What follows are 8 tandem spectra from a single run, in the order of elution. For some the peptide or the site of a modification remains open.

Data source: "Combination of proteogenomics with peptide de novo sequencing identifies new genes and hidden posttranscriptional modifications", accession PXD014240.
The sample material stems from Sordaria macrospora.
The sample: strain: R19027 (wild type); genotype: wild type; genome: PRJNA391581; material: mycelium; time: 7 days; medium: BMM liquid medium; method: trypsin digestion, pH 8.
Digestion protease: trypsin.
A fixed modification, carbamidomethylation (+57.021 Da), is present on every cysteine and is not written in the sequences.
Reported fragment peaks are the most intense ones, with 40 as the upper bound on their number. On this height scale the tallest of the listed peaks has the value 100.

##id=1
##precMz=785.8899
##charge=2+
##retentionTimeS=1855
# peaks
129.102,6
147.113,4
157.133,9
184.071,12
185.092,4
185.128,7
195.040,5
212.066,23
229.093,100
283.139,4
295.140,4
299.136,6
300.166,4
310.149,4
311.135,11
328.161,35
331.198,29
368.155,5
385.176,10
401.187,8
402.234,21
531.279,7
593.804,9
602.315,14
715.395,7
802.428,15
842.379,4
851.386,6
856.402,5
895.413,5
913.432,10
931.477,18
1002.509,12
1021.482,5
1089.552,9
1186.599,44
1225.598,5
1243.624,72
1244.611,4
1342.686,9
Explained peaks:
y1: 147.113
y5: 531.279
y11: 1243.624
y12: 1342.686
b2: 229.093
b3: 328.161
y1-H2O: 129.102
y11-H2O: 1225.598
b2-NH3: 212.066
b3-H2O: 310.149
b3-NH3: 311.135
a3: 300.166
Candidate: NNVIENENIDATPK
Assignment confidence: highly likely

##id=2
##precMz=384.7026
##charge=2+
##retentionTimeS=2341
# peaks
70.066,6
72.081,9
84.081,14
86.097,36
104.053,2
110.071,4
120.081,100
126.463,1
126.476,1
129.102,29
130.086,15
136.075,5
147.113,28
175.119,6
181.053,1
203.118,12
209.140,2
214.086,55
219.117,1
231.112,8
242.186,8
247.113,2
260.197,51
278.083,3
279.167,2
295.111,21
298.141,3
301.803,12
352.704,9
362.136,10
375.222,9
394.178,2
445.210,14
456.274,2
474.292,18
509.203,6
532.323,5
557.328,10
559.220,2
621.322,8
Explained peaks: no assignments
Candidate: unassigned

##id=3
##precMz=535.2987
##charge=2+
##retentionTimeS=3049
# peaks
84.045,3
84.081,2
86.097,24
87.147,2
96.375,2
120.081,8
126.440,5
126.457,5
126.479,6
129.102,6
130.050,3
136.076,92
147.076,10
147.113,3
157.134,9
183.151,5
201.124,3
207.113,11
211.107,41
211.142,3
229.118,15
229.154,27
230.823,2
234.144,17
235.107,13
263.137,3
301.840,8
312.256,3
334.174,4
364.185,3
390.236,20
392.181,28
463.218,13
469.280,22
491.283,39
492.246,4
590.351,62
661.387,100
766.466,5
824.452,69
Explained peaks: no assignments
Candidate: no confident match

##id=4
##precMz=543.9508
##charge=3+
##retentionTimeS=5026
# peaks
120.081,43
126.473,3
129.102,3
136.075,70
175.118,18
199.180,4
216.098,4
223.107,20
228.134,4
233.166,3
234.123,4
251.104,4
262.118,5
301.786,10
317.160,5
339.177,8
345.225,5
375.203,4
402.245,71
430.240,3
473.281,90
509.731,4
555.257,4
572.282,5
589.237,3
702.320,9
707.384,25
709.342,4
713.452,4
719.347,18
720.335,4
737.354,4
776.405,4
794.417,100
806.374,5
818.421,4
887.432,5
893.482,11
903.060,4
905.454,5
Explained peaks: no assignments
Candidate: none found

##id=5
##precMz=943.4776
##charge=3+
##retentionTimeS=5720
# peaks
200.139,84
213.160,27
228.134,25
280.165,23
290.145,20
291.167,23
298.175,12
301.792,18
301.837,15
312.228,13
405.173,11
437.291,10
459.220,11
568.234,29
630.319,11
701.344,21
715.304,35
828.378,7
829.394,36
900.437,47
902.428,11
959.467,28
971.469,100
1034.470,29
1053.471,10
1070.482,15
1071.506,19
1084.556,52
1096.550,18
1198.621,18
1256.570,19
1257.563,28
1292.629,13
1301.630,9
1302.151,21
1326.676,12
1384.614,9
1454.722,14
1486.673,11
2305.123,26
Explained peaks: no assignments
Candidate: unassigned

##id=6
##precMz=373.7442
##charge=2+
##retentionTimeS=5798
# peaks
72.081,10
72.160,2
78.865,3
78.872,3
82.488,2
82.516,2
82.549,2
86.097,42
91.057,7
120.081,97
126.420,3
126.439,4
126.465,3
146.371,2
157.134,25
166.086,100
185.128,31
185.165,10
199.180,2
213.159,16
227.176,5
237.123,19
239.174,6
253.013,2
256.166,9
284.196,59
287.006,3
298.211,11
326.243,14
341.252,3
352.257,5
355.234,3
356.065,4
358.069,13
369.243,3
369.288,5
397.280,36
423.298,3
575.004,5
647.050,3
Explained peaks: no assignments
Candidate: unassigned

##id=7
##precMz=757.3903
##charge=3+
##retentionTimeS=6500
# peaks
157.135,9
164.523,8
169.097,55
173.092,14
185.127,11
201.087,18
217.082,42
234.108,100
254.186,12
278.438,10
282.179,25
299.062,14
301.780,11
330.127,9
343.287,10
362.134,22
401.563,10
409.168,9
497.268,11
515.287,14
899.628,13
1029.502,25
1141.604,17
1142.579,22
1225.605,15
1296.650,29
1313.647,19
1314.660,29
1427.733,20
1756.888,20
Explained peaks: no assignments
Candidate: unknown

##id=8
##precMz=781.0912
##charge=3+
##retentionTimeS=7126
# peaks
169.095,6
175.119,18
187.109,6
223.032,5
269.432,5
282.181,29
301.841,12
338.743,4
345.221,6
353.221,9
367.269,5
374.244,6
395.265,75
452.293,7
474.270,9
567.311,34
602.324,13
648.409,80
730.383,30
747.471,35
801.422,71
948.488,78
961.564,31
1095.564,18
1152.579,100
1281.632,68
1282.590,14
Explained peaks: no assignments
Candidate: no peptide assigned